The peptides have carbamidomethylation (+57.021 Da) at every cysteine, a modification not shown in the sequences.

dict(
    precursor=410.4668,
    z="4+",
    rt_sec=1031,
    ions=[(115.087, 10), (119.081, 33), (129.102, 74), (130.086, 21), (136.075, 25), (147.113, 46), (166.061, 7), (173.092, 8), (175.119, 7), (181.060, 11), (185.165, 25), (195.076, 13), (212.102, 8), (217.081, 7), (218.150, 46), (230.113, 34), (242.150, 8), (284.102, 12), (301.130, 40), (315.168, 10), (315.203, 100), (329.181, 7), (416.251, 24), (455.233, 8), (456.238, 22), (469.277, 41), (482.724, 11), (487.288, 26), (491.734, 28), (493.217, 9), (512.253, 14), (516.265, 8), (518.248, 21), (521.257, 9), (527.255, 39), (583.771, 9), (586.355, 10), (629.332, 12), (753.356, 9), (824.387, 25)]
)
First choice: TQGKHETEAAVATPAK [confident]
Precursor error: +0.5 ppm; Bond coverage: 8 of 15; Source protein: N-acetylgalactosaminide beta-1,3-galactosyltransferase (TGGT1_239752, S7URT9); Residues: 635-650; Organism: Toxoplasma gondii; Neutral mass: 1637.838 Da
Fragment assignments:
129.10: y1-H2O
130.09: y1-NH3
147.11: y1
173.09: int(AT)
212.10: b2-H2O
218.15: y2
230.11: b2
242.15: int(AAV)
315.20: y3
416.25: y4
469.28: y5-H2O
482.72: b9-H2O²⁺
487.29: y5
491.73: b9²⁺
518.25: b10-H2O²⁺
527.26: b10²⁺
586.36: y6

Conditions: The sample originates from Toxoplasma gondii GT1. Proteins were cut into peptides with trypsin. The instrument in this experiment was Q Exactive Plus.